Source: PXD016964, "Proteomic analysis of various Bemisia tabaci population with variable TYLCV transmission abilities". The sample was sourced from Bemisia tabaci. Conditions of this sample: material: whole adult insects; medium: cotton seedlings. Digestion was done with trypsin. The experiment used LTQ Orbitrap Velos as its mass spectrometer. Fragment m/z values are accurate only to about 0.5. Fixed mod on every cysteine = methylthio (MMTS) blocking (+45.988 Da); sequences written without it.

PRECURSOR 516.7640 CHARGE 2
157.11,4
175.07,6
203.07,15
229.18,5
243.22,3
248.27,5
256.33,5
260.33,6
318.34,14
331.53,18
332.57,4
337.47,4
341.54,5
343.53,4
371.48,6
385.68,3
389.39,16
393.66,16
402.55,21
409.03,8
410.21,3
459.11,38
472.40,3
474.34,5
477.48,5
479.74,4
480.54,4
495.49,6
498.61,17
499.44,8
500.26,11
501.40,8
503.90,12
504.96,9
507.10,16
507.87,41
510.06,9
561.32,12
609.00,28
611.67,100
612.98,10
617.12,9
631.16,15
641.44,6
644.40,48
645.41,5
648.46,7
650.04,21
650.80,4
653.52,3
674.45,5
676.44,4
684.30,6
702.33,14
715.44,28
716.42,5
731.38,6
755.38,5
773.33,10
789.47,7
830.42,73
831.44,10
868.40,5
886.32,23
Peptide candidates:
#1 SDDAELAAIK [very high, 99%]
Chemical formula: C43H73N11O18 | Mass error: -0.1 ppm | Share of listed intensity explained: 41% | Source protein: RRM domain-containing protein (BEMITA_LOCUS10179, A0A9P0AHV2) | Location: 43-52 | Measured neutral mass: 1031.513 Da | Order taken from the database: S1-D2, E5-L6
Annotation: 830.42 -> y8+ | 644.40 -> y6+ | 507.87 -> parent-H2O++ | 715.44 -> y7+ | 886.32 -> b9+ | 631.16 -> b6+ | 203.07 -> b2+ | 318.34 -> b3+ | 702.33 -> b7+ | 500.26 -> b5-H2O+ | 773.33 -> b8+ | 831.44 -> y8+ iso1 | 260.33 -> y2+ | 684.30 -> b7-H2O+ | 175.07 -> a2+ | 868.40 -> b9-H2O+ | 645.41 -> y6+ iso1 | 716.42 -> y7+ iso1 | 755.38 -> b8-H2O+ | 243.22 -> y2-NH3+